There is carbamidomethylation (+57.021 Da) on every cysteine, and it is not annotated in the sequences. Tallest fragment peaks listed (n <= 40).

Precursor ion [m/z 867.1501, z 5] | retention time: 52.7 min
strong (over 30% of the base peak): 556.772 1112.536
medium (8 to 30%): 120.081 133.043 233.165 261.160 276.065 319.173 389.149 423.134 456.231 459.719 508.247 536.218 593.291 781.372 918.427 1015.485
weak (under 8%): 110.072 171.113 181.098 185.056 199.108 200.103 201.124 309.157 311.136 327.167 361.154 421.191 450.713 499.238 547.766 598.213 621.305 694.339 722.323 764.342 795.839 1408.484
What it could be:
#1 LFCDICDCFDLHDTEDCPTQAQM(+15.99)SEDPPHSTHHGSR 0.90
Modified residues: oxidation on M23
Molecular formula: C176H259N53O66S5
Error: -0.0 ppm
Intensity explained: 94%
Protein: CAP-Gly domain-containing linker protein 1 (CLIP1, P30622)
Protein's organism: Homo sapiens
What each peak is: 110.072 imm. H | 120.081 imm. F | 133.043 imm. C(cam) | 171.113 int PT-CO | 181.098 int PT-H2O | 199.108 int PT | 200.103 int QA | 233.165 a2 | 261.160 b2 | 276.065 int CD | 309.157 int PTQ-H2O | 319.173 y3 | 327.167 int PTQ | 389.149 int CDI | 421.191 b3 | 423.134 int FCD | 450.713 y8-H2O^2 | 456.231 y4 | 459.719 y8^2 | 499.238 y9-H2O^2 | 508.247 y9^2 | 536.218 b4 | 547.766 y10-H2O^2 | 556.772 y10^2 | 593.291 y5 | 694.339 y6 | 722.323 y13^2 | 764.342 y7-NH3 | 781.372 y7 | 795.839 y14^2 | 918.427 y8 | 1015.485 y9 | 1112.536 y10

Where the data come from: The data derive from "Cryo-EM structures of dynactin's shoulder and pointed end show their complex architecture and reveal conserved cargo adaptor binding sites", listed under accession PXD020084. Organism: Homo sapiens. Experimental condition: run type: fraction series; material: purified dynactin complex from brain; treatment: BS3 crosslinking; dose: 1.5 mM BS3; time: 2 hours crosslinking at 4 °C; extract: strong cation exchange crosslink enrichment; fraction: SCX fractions 22-23. Enzymatic digestion was performed using trypsin. For these measurements the instrument was Orbitrap Fusion Lumos.